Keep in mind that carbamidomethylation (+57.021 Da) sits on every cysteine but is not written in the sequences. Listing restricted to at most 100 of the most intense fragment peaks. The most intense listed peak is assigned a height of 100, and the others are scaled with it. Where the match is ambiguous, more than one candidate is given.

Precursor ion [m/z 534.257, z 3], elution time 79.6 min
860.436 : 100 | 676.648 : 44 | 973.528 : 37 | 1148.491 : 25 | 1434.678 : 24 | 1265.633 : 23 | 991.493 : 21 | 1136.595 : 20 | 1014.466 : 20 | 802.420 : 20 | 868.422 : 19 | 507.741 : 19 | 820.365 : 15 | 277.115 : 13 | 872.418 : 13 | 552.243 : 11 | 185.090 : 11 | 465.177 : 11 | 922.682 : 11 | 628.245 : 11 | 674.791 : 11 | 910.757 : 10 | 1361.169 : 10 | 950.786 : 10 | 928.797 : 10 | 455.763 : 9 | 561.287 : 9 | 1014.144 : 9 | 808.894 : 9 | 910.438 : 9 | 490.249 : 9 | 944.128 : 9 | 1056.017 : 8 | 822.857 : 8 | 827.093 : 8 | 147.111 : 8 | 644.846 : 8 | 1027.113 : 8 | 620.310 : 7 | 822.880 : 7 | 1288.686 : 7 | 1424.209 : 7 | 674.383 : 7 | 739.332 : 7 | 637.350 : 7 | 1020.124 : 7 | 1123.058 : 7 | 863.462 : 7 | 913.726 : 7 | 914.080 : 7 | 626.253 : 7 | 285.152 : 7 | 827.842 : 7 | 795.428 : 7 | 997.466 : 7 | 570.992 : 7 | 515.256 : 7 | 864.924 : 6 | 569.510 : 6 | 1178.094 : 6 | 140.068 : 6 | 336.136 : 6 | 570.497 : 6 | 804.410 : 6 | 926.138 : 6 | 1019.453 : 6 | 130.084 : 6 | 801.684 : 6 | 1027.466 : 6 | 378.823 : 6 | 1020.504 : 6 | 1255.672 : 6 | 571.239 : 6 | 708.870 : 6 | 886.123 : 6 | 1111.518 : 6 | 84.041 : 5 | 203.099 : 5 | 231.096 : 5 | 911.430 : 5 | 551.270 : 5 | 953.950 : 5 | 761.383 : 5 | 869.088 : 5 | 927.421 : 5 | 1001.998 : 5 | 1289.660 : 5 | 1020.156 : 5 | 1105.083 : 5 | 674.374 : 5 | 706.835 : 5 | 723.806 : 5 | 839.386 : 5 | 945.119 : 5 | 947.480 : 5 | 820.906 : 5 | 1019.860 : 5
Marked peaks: 147.11 (y1 +K), 490.25 (y4 +DDI), 561.29 (y5 +A), 674.37 (y6 +L), 860.44 (y8 +GE), 973.53 (y9 +I), 1136.60 (y10 +Y), 1265.63 (y11 +E), 336.14 (b3 +GMF), 465.18 (b4 +E), 628.25 (b5 +Y), 1111.52 (b10)
Likeliest peptide: GMFEYIGELADDIK [99%]
Share of listed intensity explained: 25%
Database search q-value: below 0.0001
Protein match: Molybdenum cofactor biosynthesis protein A (CPM_1325, A0A1N5VD32)
Protein positions: 415-428
Protein's organism: Cuniculiplasma divulgatum
Neutral mass: 1599.749 Da
Order not fixed by the main ion series: G1-F3, G7-E8, D11-I13

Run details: The sample analysed here came from Cuniculiplasma divulgatum. The study asks how the acidophilic archaeon Cuniculiplasma divulgatum responds to a short cold shock. Triplicate exponential cultures grown at 37 °C were split; one half was placed at 0 °C for 3 h while the other half stayed at 37 °C, and intracellular proteomes were compared by label-free quantification. Experimental condition: strain: S5 (JCM 30642T); material: cells; medium: modified DSMZ medium 88. Digestion of the proteins employed trypsin.